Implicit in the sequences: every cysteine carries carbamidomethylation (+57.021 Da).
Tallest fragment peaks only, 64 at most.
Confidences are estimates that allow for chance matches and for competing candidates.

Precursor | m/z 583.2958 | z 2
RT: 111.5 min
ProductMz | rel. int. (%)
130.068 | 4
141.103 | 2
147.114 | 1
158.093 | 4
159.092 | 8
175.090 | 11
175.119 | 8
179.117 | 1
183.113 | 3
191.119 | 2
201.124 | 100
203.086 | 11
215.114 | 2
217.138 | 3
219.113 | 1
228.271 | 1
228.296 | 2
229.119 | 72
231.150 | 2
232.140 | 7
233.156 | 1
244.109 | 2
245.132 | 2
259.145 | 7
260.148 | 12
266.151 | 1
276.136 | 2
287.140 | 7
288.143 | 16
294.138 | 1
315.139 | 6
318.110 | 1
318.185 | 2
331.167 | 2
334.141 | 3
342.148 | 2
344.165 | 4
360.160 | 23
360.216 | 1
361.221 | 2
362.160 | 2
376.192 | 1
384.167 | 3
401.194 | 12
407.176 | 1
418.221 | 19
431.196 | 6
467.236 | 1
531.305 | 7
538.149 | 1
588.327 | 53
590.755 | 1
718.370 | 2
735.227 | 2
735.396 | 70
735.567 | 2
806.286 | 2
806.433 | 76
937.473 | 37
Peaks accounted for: y1-NH3 (158.09) | immonium W (159.09) | MA-CO internal (175.09) | y1 (175.12) | AF-CO internal (191.12) | a2 (201.12) | MA internal (203.09) | y2-NH3 (215.11) | LM-CO internal (217.14) | AF internal (219.11) | b2 (229.12) | y2 (232.14) | WG internal (244.11) | LM internal (245.13) | AFG internal (276.14) | FGI internal (318.19) | b3-H2O (342.15) | b3 (360.16) | y3-NH3 (401.19) | MAFG internal (407.18) | y3 (418.22) | b4 (431.20) | y4 (531.31) | y5 (588.33) | y6-NH3 (718.37) | y6 (735.40) | y7 (806.43) | y8 (937.47)
Ranked matches:
1) DLMAFGIWGR, probability 0.99
Formula: C54H80N14O13S
Intensity explained: 85%
Bonds covered: 8 of 9
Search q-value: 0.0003
From protein: CN hydrolase domain-containing protein (A0A8R2APL8)
Protein positions: 480-489
Observed mass: 1164.577 Da

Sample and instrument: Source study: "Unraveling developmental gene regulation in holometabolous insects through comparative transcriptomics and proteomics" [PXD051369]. The sample was obtained from Bombyx mori. Sample details: material: whole animal; time: pupa, day 3 post-pupation; stage: pupa. Enzyme: trypsin. MS instrument: Orbitrap Exploris 480 | fragmentation: HCD.